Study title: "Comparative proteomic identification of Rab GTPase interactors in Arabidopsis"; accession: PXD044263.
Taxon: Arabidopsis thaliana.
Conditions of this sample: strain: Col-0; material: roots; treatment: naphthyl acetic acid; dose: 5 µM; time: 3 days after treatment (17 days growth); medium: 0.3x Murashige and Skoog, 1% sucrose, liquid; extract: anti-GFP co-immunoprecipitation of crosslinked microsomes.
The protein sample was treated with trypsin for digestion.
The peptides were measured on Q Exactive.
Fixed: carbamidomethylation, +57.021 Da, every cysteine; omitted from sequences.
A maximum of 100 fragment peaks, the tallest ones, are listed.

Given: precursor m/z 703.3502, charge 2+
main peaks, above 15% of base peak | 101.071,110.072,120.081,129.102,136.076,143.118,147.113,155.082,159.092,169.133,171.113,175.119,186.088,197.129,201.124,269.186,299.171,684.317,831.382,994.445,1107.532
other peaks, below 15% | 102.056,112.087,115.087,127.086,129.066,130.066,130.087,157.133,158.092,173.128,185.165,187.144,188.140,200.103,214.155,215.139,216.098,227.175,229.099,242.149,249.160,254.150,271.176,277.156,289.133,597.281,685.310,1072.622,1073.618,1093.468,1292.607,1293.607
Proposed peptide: IGQLYFSQYMR
Reliability: 0.99
Not ruled out: none in contention
Elemental formula: C65H96N16O17S
Calculated monoisotopic mass: 1404.6860 Da
Mass error: -0.1 ppm
Explained intensity: 65%
Backbone bonds with an ion: 8 of 10
Assigned peaks:
175.12  y1
597.28  y4
684.32  y5
831.38  y6
994.45  y7
1107.53  y8
1292.61  y10
171.11  b2
299.17  b3
158.09  y1-NH3
289.13  y2-NH3
143.12  a2
271.18  a3
186.09  int. GQ
214.16  int. QL-CO
216.10  int. SQ
242.15  int. QL
249.16  int. LY-CO
277.16  int. LY
101.07  Imm-Q
112.09  Imm-R-NH3
120.08  Imm-F
136.08  Imm-Y
1293.61  y10 M+1